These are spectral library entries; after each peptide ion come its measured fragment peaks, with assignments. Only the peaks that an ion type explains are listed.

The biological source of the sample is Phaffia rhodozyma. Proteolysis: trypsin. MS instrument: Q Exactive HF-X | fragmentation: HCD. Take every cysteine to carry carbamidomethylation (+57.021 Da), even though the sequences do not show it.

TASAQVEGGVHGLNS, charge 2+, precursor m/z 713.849
m/z:110.071, rel:18, ion:imm H
m/z:131.081, rel:19, ion:internal AS-CO
m/z:141.066, rel:12, ion:internal AS-H2O
m/z:145.097, rel:80, ion:a2
m/z:155.081, rel:10, ion:b2-H2O
m/z:159.076, rel:28, ion:internal AS
m/z:173.092, rel:100, ion:b2
m/z:200.103, rel:24, ion:internal AQ
m/z:220.092, rel:16, ion:y2
m/z:242.113, rel:59, ion:b3-H2O
m/z:260.124, rel:50, ion:b3
m/z:269.124, rel:15, ion:internal SAQ-H2O
m/z:285.155, rel:12, ion:internal GLN
m/z:287.135, rel:46, ion:internal SAQ
m/z:313.150, rel:65, ion:b4-H2O
m/z:331.162, rel:22, ion:b4
m/z:358.171, rel:10, ion:internal ASAQ
m/z:441.208, rel:23, ion:b5-H2O
m/z:459.219, rel:11, ion:b5
m/z:527.257, rel:61, ion:y5
m/z:539.766, rel:12, ion:y11-H2O++
m/z:540.275, rel:13, ion:b6-H2O
m/z:683.344, rel:13, ion:y7
m/z:740.365, rel:66, ion:y8
m/z:851.400, rel:29, ion:y9-H2O
m/z:852.390, rel:21, ion:y9-NH3
m/z:869.410, rel:82, ion:y9
m/z:968.478, rel:81, ion:y10
m/z:1079.511, rel:37, ion:y11-NH3
m/z:1096.533, rel:24, ion:y11
m/z:1167.572, rel:23, ion:y12
m/z:1254.606, rel:25, ion:y13
Certainty: high, 99%

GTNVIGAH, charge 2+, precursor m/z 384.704
m/z:110.072, rel:64, ion:imm H
m/z:131.082, rel:35, ion:a2
m/z:141.066, rel:17, ion:b2-H2O
m/z:156.077, rel:100, ion:y1
m/z:159.076, rel:36, ion:b2
m/z:227.114, rel:49, ion:y2
m/z:255.109, rel:15, ion:b3-H2O
m/z:273.119, rel:12, ion:b3
m/z:284.135, rel:55, ion:y3
m/z:397.219, rel:67, ion:y4
m/z:496.287, rel:12, ion:y5
m/z:610.334, rel:15, ion:y6
Certainty: high, 99%